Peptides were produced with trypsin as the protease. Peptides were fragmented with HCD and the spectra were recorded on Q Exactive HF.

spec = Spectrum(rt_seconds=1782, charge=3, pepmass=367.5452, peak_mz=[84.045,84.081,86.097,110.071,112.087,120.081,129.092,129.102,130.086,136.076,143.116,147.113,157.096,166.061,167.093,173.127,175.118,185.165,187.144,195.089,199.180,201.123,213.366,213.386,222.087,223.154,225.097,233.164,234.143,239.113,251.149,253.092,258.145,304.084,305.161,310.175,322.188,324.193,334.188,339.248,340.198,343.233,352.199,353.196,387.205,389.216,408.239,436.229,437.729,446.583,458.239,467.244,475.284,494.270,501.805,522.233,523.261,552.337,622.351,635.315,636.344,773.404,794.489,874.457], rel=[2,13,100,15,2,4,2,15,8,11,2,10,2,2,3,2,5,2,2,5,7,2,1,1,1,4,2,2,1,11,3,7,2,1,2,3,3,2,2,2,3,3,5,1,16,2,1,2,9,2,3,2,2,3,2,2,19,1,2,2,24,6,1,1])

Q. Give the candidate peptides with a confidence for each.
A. IITHISNFR
Posterior probability: 99%

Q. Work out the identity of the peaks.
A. 86.097 = imm L/I, 110.071 = imm H, 112.087 = imm R-NH3, 120.081 = imm F, 173.127 = internal IS-CO, 175.118 = y1, 199.180 = a2, 201.123 = internal IS, 223.154 = internal HI-CO, 239.113 = internal TH, 251.149 = internal HI, 305.161 = y2-NH3, 322.188 = y2, 324.193 = b6-H2O++, 334.188 = internal ITH-H2O, 352.199 = internal ITH, 387.205 = y6++, 436.229 = y3, 437.729 = y7++, 494.270 = y8++, 523.261 = y4, 636.344 = y5, 773.404 = y6, 874.457 = y7

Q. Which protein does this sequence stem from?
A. N-acetyl-alpha-D-glucosaminyl L-malate synthase BshA (bshA, A0ABU7IW08, Maribacter cobaltidurans), residues 200 to 208.

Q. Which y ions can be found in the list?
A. y1, y2, y3, y4, y5, y6, y7 and y8.

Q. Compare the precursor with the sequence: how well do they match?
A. Expected m/z 367.5452; deviation -0.1 ppm.